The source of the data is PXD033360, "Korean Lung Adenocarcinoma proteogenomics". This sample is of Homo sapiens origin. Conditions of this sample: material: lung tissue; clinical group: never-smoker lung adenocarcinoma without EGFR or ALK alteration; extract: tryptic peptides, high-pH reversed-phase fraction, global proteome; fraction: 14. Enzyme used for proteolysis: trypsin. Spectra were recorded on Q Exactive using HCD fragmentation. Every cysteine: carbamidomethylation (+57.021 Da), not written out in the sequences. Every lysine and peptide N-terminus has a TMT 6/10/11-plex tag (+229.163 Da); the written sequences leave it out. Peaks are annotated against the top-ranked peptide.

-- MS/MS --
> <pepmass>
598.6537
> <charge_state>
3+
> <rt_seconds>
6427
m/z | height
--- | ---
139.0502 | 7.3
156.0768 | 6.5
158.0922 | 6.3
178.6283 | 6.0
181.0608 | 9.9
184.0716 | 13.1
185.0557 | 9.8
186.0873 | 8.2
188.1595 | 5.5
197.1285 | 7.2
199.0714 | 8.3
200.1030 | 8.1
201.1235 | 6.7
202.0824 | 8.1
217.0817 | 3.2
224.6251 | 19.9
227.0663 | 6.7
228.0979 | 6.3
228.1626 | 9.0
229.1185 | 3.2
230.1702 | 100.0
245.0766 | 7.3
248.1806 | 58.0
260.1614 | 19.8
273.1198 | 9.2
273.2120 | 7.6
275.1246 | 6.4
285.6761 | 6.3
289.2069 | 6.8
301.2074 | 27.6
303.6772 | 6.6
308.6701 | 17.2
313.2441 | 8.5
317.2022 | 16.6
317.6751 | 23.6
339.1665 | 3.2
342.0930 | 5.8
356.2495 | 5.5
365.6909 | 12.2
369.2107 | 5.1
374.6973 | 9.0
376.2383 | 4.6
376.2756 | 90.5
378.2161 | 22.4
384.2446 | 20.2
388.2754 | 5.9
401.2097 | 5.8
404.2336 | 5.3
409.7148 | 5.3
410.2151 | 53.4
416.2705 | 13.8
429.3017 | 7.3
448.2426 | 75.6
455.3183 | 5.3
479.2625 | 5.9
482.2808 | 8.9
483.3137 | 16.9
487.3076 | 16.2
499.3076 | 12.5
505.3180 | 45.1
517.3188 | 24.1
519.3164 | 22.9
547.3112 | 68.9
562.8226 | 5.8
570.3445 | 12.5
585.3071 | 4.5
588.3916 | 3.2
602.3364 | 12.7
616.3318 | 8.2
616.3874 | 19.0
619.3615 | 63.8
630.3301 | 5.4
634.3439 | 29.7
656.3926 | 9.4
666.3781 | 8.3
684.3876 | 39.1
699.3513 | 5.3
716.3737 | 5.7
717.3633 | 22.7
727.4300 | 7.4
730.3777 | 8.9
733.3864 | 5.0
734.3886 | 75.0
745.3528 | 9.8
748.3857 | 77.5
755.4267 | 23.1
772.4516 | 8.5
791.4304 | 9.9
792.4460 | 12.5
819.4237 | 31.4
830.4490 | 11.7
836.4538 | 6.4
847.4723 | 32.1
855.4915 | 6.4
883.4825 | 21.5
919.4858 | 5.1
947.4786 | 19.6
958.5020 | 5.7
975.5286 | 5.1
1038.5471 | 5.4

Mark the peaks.
158.0922 is NA-CO internal | 184.0716 is SN-H2O internal | 186.0873 is NA internal | 200.1030 is AQ internal | 201.1235 is LD-CO internal | 202.0824 is SN internal | 229.1185 is LD internal | 230.1702 is intact tag | 273.1198 is SNA internal | 273.2120 is a1 | 301.2074 is b1 | 376.2756 is y1 | 384.2446 is b2-CH4SO | 448.2426 is b2 | 479.2625 is y6-H2O++ | 483.3137 is b3-CH4SO | 487.3076 is y2-H2O | 505.3180 is y2 | 519.3164 is a3 | 547.3112 is b3 | 570.3445 is b4-CH4SO | 602.3364 is y3-NH3 | 616.3318 is b4-H2O | 619.3615 is y3 | 634.3439 is b4 | 684.3876 is b5-CH4SO | 716.3737 is y4-H2O | 717.3633 is y4-NH3 | 730.3777 is b5-H2O | 734.3886 is y4 | 748.3857 is b5 | 755.4267 is b6-CH4SO | 791.4304 is a6 | 819.4237 is b6 | 830.4490 is y5-NH3 | 847.4723 is y5 | 883.4825 is b7-CH4SO | 919.4858 is a7 | 947.4786 is b7 | 958.5020 is y6-NH3 | 975.5286 is y6

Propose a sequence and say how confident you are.
1. AM(+15.99)VSNAQLDNEK | confident, 99%

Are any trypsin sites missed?
Zero missed sites.

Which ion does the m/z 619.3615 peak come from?
The peak at m/z 619.3615 is y3: the last 3 residues (NEK), charge 1+.

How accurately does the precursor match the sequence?
The theoretical value, m/z 598.6538, yields a relative error of -0.1 ppm.

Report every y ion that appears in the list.
y1, y2, y3, y4, y5 and y6.